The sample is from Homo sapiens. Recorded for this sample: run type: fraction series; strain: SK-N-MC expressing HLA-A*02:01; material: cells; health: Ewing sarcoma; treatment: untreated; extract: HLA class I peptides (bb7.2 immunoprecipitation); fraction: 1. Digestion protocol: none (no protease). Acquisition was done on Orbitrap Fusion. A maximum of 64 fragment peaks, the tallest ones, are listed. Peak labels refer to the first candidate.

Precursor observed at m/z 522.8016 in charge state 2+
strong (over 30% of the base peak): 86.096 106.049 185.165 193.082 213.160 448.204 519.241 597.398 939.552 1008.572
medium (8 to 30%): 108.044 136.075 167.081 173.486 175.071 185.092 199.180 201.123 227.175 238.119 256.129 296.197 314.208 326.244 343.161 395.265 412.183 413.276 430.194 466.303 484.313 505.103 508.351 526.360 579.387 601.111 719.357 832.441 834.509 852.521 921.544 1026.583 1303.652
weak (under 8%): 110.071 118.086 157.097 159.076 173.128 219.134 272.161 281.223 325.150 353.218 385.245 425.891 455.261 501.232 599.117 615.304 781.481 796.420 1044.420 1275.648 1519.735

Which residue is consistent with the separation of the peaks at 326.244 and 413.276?
Gap: 87.032 | Match: serine (S) | Residue mass: 87.032

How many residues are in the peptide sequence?
11 residues.

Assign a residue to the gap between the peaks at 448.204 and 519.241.
Spacing 71.037 -> alanine (A), residue mass 71.037.

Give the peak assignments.
- immonium L/I, 86.096
- y1, 106.049
- internal-PS-28, 157.097
- internal-SA, 159.076
- internal-PS-18, 167.081
- internal-LS-28, 173.128
- y2-18, 175.071
- internal-PS, 185.092
- a2, 185.165
- y2, 193.082
- internal-LL-28, 199.180
- internal-LS, 201.123
- b2, 213.160
- internal-LL, 227.175
- internal-APS-18, 238.119
- internal-APS, 256.129
- internal-SLA, 272.161
- internal-LLS-18, 296.197
- internal-LLS, 314.208
- b3, 326.244
- internal-PSAS, 343.161
- internal-LSLA, 385.245
- b4-18, 395.265
- b4, 413.276
- y5-18, 430.194
- y5, 448.204
- y6-18, 501.232
- b5-18, 508.351
- y6, 519.241
- b5, 526.360
- b6-18, 579.387
- b6, 597.398
- y8, 719.357
- b8, 781.481
- y9, 832.441
- b9-18, 834.509
- b9, 852.521
- b10-18, 921.544
- b10, 939.552

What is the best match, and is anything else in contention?
VLLSLAPSASS
Estimated confidence: secure, 99%

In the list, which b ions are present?
b2, b3, b4, b5, b6, b8, b9 and b10.